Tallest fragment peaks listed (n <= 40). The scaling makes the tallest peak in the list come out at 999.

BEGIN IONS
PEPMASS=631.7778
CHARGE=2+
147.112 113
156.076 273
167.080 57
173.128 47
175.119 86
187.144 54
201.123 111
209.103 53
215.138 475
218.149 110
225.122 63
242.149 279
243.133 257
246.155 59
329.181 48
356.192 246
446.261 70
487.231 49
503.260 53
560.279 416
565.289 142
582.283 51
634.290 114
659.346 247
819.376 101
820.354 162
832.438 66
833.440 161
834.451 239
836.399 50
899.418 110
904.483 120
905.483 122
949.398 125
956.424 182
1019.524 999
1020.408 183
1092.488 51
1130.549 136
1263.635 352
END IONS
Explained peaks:
  156.076 y1+ +H
  356.192 y3+ +SI
  487.231 y4+ +M
  243.133 b2+ +LE
  956.424 y9-CH4SO+
  225.122 b2-H2O+
  215.138 a2+
Leading candidate: LESGM(ox)QNMSIH, favoured, 70%

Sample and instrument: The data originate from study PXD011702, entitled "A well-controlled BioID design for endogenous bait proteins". Sample from Homo sapiens. The digest was prepared with trypsin. Measurements were performed with Q Exactive as the instrument. Peaks come from MaxQuant's processed lists, in which most multiply charged fragments are given as 1+.